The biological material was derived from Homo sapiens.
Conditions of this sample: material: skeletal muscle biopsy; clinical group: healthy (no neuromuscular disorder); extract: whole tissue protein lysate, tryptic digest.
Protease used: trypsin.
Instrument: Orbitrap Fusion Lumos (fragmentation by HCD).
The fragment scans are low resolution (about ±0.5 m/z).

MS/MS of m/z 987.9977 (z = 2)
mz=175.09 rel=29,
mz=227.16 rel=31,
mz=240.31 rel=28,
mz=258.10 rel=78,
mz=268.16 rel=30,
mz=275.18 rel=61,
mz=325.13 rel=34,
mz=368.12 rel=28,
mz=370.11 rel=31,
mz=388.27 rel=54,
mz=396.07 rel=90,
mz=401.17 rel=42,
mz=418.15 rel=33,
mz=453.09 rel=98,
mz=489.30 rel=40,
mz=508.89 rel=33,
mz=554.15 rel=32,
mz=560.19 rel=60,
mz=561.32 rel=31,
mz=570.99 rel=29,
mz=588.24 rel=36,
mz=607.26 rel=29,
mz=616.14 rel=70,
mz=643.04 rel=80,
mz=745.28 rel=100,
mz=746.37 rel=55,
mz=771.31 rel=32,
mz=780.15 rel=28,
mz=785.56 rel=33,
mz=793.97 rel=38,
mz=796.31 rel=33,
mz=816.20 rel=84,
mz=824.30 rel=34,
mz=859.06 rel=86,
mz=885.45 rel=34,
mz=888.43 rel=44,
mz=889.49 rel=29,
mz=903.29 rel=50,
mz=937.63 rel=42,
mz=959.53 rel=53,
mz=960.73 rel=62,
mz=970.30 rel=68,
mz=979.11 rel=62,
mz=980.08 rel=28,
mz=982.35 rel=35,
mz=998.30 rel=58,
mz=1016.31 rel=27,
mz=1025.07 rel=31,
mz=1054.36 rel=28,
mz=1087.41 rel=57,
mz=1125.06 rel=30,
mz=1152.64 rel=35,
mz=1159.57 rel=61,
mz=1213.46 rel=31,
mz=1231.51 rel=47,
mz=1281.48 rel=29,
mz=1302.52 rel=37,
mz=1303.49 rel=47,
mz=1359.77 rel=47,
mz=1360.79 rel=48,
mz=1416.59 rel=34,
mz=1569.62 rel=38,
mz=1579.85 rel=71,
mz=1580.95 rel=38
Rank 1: [Formyl]-TEHGYEASIAGSAIATLQK, 85%
Formula: C85H135N23O31
Error: +5.8 ppm
Cleavages seen: 15 of 18
Protein's organism: Homo sapiens
Explained peaks: 745.28 [b6], 453.09 [b4], 396.07 [b3], 859.06 [y17(2+)], 816.20 [b7], 1579.85 [y16], 616.14 [b5], 979.11 [precursor-H2O(2+)], 275.18 [y2], 1159.57 [y12], 560.19 [y5], 1087.41 [b10], 746.37 [b6 13C], 388.27 [y3], 959.53 [y10], 903.29 [b8], 1360.79 [y14 13C], 1231.51 [b12], 1359.77 [y14], 888.43 [y9], 489.30 [y4], 1569.62 [b16-H2O], 1580.95 [y16 13C], 1302.52 [b13], 588.24 [a5], 1213.46 [b12-H2O], 889.49 [y9 13C], 368.12 [a3], 1016.31 [b9]